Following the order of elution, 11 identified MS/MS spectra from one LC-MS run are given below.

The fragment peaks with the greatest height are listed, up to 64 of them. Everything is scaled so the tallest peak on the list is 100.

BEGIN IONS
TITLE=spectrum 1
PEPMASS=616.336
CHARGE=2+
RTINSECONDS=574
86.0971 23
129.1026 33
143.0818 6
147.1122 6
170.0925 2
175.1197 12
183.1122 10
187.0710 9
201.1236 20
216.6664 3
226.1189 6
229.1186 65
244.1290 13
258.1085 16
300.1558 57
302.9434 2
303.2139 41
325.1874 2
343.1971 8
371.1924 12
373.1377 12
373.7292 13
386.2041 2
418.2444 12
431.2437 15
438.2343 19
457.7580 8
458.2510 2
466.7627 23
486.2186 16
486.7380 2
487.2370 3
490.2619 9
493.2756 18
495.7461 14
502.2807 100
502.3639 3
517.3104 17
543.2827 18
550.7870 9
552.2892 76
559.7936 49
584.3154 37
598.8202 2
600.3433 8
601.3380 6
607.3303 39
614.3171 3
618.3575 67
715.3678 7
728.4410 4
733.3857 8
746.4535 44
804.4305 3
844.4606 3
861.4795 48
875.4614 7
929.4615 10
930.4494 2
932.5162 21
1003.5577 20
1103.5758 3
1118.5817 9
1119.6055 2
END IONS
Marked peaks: 147.1122 (y(1)) | 303.2139 (y(2)) | 418.2444 (y(3)) | 517.3104 (y(4)) | 618.3575 (y(5)) | 746.4535 (y(6)) | 373.7292 (y(6)(2+)) | 861.4795 (y(7)) | 431.2437 (y(7)(2+)) | 932.5162 (y(8)) | 466.7627 (y(8)(2+)) | 1003.5577 (y(9)) | 502.2807 (y(9)(2+)) | 1118.5817 (y(10)) | 559.7936 (y(10)(2+)) | 229.1186 (b(2)) | 300.1558 (b(3)) | 371.1924 (b(4)) | 486.2186 (b(5)) | 614.3171 (b(6)) | 715.3678 (b(7)) | 929.4615 (b(9)) | 543.2827 (b(10)(2+)) | 129.1026 (y(1)-H2O) | 600.3433 (y(5)-H2O) | 601.3380 (y(5)-NH3) | 728.4410 (y(6)-H2O) | 844.4606 (y(7)-NH3) | 457.7580 (y(8)-H2O(2+)) | 458.2510 (y(8)-NH3(2+)) | 493.2756 (y(9)-H2O(2+)) | 550.7870 (y(10)-H2O(2+)) | 201.1236 (a(2)) | 343.1971 (a(4)) | 607.3303 (prec-H2O(2+)) | 143.0818 (int. AA) | 187.0710 (int. DA) | 244.1290 (int. DK) | 258.1085 (int. DAA) | 373.1377 (int. DAAD) | 386.2041 (int. AADK) | 86.0971 (imm L/I)
Match: LDAADKTVDRK - firm
Calculated monoisotopic mass: 1230.6568 Da
Share of listed intensity explained: 80%
From protein: Electron transfer flavoprotein subunit beta (fixA, Q0RDG6)
Order taken from the database: none

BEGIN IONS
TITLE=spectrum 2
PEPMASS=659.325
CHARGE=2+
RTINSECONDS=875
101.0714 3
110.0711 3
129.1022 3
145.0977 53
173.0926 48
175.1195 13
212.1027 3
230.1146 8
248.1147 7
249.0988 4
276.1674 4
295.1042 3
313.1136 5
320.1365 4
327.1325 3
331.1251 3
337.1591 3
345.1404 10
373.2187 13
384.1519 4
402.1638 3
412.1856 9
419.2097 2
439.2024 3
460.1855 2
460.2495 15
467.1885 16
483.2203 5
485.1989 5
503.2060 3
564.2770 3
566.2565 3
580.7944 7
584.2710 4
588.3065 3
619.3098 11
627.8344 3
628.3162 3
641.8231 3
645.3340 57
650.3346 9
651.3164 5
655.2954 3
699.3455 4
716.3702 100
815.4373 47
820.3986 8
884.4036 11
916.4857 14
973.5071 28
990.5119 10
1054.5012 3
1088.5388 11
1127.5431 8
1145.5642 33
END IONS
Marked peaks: 175.1195 (y(1)) | 276.1674 (y(2)) | 373.2187 (y(3)) | 460.2495 (y(4)) | 588.3065 (y(5)) | 645.3340 (y(6)) | 716.3702 (y(7)) | 815.4373 (y(8)) | 916.4857 (y(9)) | 973.5071 (y(10)) | 1088.5388 (y(11)) | 1145.5642 (y(12)) | 173.0926 (b(2)) | 230.1146 (b(3)) | 345.1404 (b(4)) | 402.1638 (b(5)) | 503.2060 (b(6)) | 628.3162 (y(6)-NH3) | 699.3455 (y(7)-NH3) | 1127.5431 (y(12)-H2O) | 564.2770 (y(12)-H2O(2+)) | 212.1027 (b(3)-H2O) | 327.1325 (b(4)-H2O) | 384.1519 (b(5)-H2O) | 485.1989 (b(6)-H2O) | 584.2710 (b(7)-H2O) | 145.0977 (a(2)) | 331.1251 (int. GDGT) | 101.0714 (imm Q)
Match: TAGDGTVAGQSPTR - firm
Calculated monoisotopic mass: 1316.6321 Da
Share of listed intensity explained: 78%
From protein: Serine/threonine protein kinase (FRAAL1583, Q0RQD7)
Order taken from the database: T1-A2

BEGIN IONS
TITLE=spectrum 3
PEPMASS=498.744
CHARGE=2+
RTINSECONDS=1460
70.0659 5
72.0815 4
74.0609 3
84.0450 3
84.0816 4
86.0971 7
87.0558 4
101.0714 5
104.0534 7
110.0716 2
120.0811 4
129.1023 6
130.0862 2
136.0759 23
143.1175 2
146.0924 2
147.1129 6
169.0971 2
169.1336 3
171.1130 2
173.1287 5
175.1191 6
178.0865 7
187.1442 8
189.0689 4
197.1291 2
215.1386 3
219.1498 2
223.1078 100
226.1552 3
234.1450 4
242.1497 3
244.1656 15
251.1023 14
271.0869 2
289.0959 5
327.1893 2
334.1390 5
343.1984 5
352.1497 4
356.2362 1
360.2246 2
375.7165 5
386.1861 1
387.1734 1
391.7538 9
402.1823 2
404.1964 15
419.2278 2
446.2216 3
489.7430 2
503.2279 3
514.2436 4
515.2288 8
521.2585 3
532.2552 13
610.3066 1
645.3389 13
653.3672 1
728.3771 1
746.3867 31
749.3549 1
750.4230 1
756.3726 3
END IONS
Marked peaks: 147.1129 (y(1)) | 244.1656 (y(2)) | 404.1964 (y(3)) | 532.2552 (y(4)) | 645.3389 (y(5)) | 746.3867 (y(6)) | 251.1023 (b(2)) | 352.1497 (b(3)) | 129.1023 (y(1)-H2O) | 130.0862 (y(1)-NH3) | 226.1552 (y(2)-H2O) | 386.1861 (y(3)-H2O) | 387.1734 (y(3)-NH3) | 514.2436 (y(4)-H2O) | 515.2288 (y(4)-NH3) | 728.3771 (y(6)-H2O) | 446.2216 (y(7)-H2O(2+)) | 334.1390 (b(3)-H2O) | 223.1078 (a(2)) | 489.7430 (prec-H2O(2+)) | 187.1442 (int. TL-CO) | 197.1291 (int. TL-H2O) | 215.1386 (int. TL) | 242.1497 (int. LQ) | 289.0959 (int. QC(+57.02)) | 343.1984 (int. TLQ) | 402.1823 (int. LQC(+57.02)) | 503.2279 (int. TLQC(+57.02)) | 70.0659 (imm P) | 74.0609 (imm T) | 84.0450 (imm Q-NH3) | 84.0816 (imm K-NH3) | 86.0971 (imm L/I) | 101.0714 (imm Q) | 136.0759 (imm Y)
Match: SYTLQC(+57.02)PK - firm
Calculated monoisotopic mass: 995.4746 Da
Share of listed intensity explained: 78%
From protein: Transcription factor zinc-finger domain-containing protein (FRAAL1615, Q0RQA6)
Order taken from the database: S1-Y2

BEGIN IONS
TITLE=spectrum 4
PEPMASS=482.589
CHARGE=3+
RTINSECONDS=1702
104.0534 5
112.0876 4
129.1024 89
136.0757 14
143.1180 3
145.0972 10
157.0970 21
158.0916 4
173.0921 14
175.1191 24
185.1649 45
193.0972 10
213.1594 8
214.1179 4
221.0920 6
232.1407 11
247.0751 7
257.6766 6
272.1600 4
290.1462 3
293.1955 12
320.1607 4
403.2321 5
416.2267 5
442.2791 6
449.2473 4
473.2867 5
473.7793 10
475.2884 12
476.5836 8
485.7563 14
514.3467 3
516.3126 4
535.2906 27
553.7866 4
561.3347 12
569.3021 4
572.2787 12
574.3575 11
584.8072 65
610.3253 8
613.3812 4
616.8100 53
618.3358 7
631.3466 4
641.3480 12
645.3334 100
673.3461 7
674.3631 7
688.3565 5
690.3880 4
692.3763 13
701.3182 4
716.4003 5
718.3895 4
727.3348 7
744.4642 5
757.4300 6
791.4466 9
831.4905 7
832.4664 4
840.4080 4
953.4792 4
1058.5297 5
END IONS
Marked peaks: 232.1407 (y(2)) | 572.2787 (y(6)) | 701.3182 (y(7)) | 485.7563 (y(9)(2+)) | 535.2906 (y(10)(2+)) | 645.3334 (y(12)(2+)) | 157.0970 (b(2)) | 214.1179 (b(3)) | 953.4792 (y(9)-NH3) | 129.1024 (a(2)) | 476.5836 (prec-H2O(3+)) | 320.1607 (int. VGY) | 112.0876 (imm R-NH3) | 136.0757 (imm Y)
Match: GVGYVLREPAGDRG - firm
Calculated monoisotopic mass: 1444.7423 Da
Share of listed intensity explained: 39%
From protein: Transcriptional regulatory protein (FRAAL1850, Q0RPN0)
Order taken from the database: G1-V2, L6-R7, P9-D12, R13-G14

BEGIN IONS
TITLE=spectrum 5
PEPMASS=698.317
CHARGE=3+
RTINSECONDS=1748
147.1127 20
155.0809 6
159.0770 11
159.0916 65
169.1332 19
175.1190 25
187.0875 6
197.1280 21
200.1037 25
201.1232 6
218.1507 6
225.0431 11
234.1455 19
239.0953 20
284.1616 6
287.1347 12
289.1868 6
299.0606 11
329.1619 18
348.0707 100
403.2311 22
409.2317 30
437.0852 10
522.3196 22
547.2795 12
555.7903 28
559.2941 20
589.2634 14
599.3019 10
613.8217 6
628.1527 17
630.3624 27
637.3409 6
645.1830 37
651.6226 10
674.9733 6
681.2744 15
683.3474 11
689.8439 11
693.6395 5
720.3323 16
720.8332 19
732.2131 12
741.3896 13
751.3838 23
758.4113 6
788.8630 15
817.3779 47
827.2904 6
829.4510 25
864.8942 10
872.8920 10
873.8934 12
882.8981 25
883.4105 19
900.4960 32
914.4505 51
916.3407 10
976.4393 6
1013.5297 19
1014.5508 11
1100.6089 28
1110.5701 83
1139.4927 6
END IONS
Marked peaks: 147.1127 (y(1)) | 234.1455 (y(2)) | 1139.4927 (y(11)) | 720.3323 (y(14)(2+)) | 788.8630 (y(15)(2+)) | 817.3779 (y(16)(2+)) | 882.8981 (y(17)(2+)) | 329.1619 (b(3)) | 864.8942 (b(17)(2+)) | 873.8934 (y(17)-H2O(2+)) | 159.0916 (imm W) | 720.8332 (y(14)(2+) isotope)
Match: AAWMGHSGRPFEAGEGSMSK - good
Calculated monoisotopic mass: 2091.9255 Da
Share of listed intensity explained: 22%
From protein: Acyl-CoA dehydrogenase (FRAAL1585, Q0RQD5)
Order taken from the database: A1-W3, S7-R9, P10-S17

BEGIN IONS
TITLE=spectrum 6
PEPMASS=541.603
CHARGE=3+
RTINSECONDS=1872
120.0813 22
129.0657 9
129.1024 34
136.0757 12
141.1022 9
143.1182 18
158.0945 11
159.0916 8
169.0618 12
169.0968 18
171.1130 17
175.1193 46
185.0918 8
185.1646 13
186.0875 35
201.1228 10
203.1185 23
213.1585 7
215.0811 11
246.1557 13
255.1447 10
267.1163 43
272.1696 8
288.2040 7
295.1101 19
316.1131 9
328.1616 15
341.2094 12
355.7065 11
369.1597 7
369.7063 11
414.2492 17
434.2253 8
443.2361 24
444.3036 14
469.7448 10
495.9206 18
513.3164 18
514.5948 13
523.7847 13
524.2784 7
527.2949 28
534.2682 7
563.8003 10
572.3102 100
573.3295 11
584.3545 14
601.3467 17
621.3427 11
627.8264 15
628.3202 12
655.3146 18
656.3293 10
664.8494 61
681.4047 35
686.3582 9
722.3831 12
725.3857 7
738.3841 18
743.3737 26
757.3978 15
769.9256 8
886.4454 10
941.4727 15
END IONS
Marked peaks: 175.1193 (y(1)) | 288.2040 (y(2)) | 444.3036 (y(3)) | 523.7847 (y(9)(2+)) | 572.3102 (y(10)(2+)) | 664.8494 (y(12)(2+)) | 738.3841 (y(13)(2+)) | 295.1101 (b(2)) | 158.0945 (y(1)-NH3) | 563.8003 (y(10)-NH3(2+)) | 627.8264 (y(11)-NH3(2+)) | 656.3293 (y(12)-NH3(2+)) | 267.1163 (a(2)) | 120.0813 (imm F)
Match: M(+15.99)FGQPSVETADRLR - firm
Calculated monoisotopic mass: 1621.7882 Da
Share of listed intensity explained: 35%
From protein: 3-(3-hydroxy-phenyl)propionate hydroxylase, FAD/NAD(P)-binding (FRAAL3395, Q0RKB9)
Order taken from the database: G3-Q4, S6-D11

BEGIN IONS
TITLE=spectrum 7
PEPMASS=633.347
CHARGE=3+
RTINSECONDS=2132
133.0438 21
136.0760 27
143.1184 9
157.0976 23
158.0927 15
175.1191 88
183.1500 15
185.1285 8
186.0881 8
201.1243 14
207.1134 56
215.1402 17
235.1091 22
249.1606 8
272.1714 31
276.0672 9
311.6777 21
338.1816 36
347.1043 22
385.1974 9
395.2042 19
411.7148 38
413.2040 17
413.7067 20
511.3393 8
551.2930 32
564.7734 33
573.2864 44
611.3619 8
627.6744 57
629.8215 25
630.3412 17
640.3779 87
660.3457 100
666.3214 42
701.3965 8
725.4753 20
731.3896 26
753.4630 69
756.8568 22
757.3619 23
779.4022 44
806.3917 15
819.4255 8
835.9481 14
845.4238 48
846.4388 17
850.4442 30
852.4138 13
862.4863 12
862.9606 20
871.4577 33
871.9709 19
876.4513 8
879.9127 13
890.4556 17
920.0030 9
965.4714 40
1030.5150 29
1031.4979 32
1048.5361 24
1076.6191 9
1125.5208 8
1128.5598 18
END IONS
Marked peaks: 175.1191 (y(1)) | 311.6777 (y(4)(2+)) | 411.7148 (y(6)(2+)) | 1048.5361 (y(8)) | 573.2864 (y(9)(2+)) | 629.8215 (y(10)(2+)) | 779.4022 (y(13)(2+)) | 835.9481 (y(14)(2+)) | 871.4577 (y(15)(2+)) | 511.3393 (b(5)) | 640.3779 (b(6)) | 753.4630 (b(7)) | 1076.6191 (b(10)) | 158.0927 (y(1)-NH3) | 1030.5150 (y(8)-H2O) | 1031.4979 (y(8)-NH3) | 1128.5598 (y(9)-NH3) | 564.7734 (y(9)-NH3(2+)) | 862.9606 (y(15)-NH3(2+)) | 630.3412 (b(12)-NH3(2+)) | 627.6744 (prec-NH3(3+)) | 185.1285 (int. AL) | 136.0760 (imm Y)
Match: RALAVELPPEAEQYRR - firm
Calculated monoisotopic mass: 1897.0170 Da
Share of listed intensity explained: 46%
From protein: Acyl-CoA dehydrogenase (FRAAL3976, Q0RIP9)
Order taken from the database: A4-V5, P9-E10, A11-E12, Q13-R15

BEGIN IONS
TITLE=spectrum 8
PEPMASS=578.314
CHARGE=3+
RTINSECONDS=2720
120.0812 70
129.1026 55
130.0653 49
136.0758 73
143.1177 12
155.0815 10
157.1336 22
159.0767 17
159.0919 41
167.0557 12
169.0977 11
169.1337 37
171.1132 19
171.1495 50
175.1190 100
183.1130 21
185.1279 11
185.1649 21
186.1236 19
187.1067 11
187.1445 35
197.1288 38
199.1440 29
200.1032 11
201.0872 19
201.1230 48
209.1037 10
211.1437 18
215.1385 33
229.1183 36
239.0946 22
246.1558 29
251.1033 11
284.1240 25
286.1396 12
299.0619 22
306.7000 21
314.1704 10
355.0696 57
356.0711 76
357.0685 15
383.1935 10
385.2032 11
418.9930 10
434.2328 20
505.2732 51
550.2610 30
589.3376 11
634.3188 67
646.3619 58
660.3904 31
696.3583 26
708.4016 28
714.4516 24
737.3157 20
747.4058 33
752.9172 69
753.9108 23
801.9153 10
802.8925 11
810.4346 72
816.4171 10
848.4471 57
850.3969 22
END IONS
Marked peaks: 175.1190 (y(1)) | 708.4016 (y(6)) | 589.3376 (y(10)(2+)) | 646.3619 (y(11)(2+)) | 752.9172 (y(13)(2+)) | 810.4346 (y(14)(2+)) | 229.1183 (b(2)) | 801.9153 (y(14)-NH3(2+)) | 201.1230 (a(2)) | 136.0758 (imm Y)
Match: LDNVNVVRDGSYLLR - good
Calculated monoisotopic mass: 1731.9268 Da
Share of listed intensity explained: 26%
From protein: ABC transporter ATP-binding protein (FRAAL5692, Q0RDZ2)
Order taken from the database: N3-V4, V6-D9, G10-L14

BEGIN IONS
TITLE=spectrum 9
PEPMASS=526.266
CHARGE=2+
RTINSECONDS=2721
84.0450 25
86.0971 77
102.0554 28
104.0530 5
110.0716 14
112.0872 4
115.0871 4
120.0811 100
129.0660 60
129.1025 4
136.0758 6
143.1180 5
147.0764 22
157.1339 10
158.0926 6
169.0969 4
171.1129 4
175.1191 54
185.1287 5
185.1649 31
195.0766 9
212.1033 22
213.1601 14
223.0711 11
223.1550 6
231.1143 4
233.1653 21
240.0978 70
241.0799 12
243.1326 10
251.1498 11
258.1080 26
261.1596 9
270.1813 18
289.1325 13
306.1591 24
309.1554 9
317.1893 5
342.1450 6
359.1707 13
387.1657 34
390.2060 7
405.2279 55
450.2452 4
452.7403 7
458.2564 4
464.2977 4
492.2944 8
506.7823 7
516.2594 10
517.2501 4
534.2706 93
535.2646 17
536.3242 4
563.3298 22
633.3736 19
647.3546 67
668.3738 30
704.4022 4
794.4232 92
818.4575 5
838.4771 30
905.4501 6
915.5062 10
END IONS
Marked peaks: 175.1191 (y(1)) | 306.1591 (y(2)) | 405.2279 (y(3)) | 534.2706 (y(4)) | 647.3546 (y(5)) | 794.4232 (y(6)) | 258.1080 (b(2)) | 158.0926 (y(1)-NH3) | 289.1325 (y(2)-NH3) | 516.2594 (y(4)-H2O) | 905.4501 (y(7)-NH3) | 452.7403 (y(7)-H2O(2+)) | 240.0978 (b(2)-H2O) | 241.0799 (b(2)-NH3) | 387.1657 (b(3)-H2O) | 102.0554 (a(1)) | 231.1143 (int. VM) | 233.1653 (int. FL-CO) | 243.1326 (int. LE) | 261.1596 (int. FL) | 84.0450 (imm E-H2O) | 86.0971 (imm L/I) | 104.0530 (imm M) | 112.0872 (imm R-NH3) | 120.0811 (imm F)
Match: EQFLEVMR - firm
Calculated monoisotopic mass: 1050.5168 Da
Share of listed intensity explained: 64%
From protein: Threonine--tRNA ligase (thrS, Q0RTX6)
Order taken from the database: E1-Q2
Likely also present: HLAGIAPPNAPFTIR (3+), giving 251.1498 (b(2)) | 492.2944 (b(5)) | 563.3298 (b(6)) | 633.3736 (y(5)) | 818.4575 (y(7)) | 915.5062 (y(8))

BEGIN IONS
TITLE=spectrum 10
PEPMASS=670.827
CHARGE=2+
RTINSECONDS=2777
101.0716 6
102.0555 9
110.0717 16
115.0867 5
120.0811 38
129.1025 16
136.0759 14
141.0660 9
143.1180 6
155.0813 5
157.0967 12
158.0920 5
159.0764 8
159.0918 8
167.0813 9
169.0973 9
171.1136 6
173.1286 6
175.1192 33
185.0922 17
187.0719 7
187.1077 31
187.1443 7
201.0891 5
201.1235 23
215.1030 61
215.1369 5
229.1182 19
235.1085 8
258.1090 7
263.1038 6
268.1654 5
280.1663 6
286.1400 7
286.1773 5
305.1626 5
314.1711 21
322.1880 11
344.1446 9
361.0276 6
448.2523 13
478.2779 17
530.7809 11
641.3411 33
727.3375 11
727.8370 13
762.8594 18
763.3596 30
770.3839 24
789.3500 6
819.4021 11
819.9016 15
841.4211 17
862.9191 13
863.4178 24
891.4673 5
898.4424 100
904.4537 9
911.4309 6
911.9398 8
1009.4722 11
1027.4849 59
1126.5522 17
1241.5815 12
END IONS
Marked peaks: 175.1192 (y(1)) | 322.1880 (y(2)) | 478.2779 (y(4)) | 641.3411 (y(5)) | 770.3839 (y(6)) | 841.4211 (y(7)) | 898.4424 (y(8)) | 1027.4849 (y(9)) | 1126.5522 (y(10)) | 1241.5815 (y(11)) | 215.1030 (b(2)) | 314.1711 (b(3)) | 158.0920 (y(1)-NH3) | 305.1626 (y(2)-NH3) | 1009.4722 (y(9)-H2O) | 187.1077 (a(2)) | 286.1773 (a(3)) | 129.1025 (int. GV-CO) | 157.0967 (int. GV) | 159.0764 (int. EG-CO) | 187.0719 (int. EG) | 201.0891 (int. AE) | 201.1235 (int. VE-CO) | 229.1182 (int. VE) | 258.1090 (int. EGA) | 286.1400 (int. VEG) | 344.1446 (int. DVE) | 102.0555 (imm E) | 120.0811 (imm F) | 136.0759 (imm Y)
Match: VDVEGAEYGVFR - firm
Calculated monoisotopic mass: 1339.6408 Da
Share of listed intensity explained: 65%
From protein: Methyltransferase FkbM domain-containing protein (FRAAL6433, Q0RBX4)
Order taken from the database: G9-V10

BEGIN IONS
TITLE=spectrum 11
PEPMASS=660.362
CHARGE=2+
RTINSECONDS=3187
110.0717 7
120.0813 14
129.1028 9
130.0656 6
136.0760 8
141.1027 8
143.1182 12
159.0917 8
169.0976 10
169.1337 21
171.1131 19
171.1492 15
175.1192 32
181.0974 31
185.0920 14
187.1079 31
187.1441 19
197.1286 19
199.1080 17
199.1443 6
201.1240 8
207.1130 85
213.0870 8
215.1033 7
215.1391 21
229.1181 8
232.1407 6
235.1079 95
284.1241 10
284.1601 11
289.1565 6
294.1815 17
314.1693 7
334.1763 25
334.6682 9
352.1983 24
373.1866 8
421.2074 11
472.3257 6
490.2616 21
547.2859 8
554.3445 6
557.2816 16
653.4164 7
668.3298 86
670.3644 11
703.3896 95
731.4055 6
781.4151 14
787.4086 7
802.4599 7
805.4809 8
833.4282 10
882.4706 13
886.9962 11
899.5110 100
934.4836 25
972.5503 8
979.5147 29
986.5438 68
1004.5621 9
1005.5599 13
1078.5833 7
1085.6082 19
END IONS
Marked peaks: 175.1192 (y(1)) | 232.1407 (y(2)) | 703.3896 (y(6)) | 352.1983 (y(6)(2+)) | 802.4599 (y(7)) | 899.5110 (y(8)) | 986.5438 (y(9)) | 1085.6082 (y(10)) | 235.1079 (b(2)) | 334.1763 (b(3)) | 421.2074 (b(4)) | 207.1130 (a(2)) | 169.0976 (int. VS-H2O) | 169.1337 (int. PV-CO) | 185.0920 (int. SP) | 187.1079 (int. VS) | 197.1286 (int. PV) | 284.1601 (int. VSP) | 294.1815 (int. PVP) | 373.1866 (int. PFQ) | 120.0813 (imm F)
Match: SFVSPVPFQVGR - firm
Calculated monoisotopic mass: 1318.7034 Da
Share of listed intensity explained: 56%
From protein: FAS1-like dehydratase domain-containing protein (FRAAL1060, Q0RRU0)
Order taken from the database: S1-F2, P7-V10

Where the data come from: Sample species: Frankia alni ACN14a. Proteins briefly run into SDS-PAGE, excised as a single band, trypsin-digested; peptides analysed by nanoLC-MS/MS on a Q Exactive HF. Recorded for this sample: strain: ACN14a. Proteins were cut into peptides with trypsin.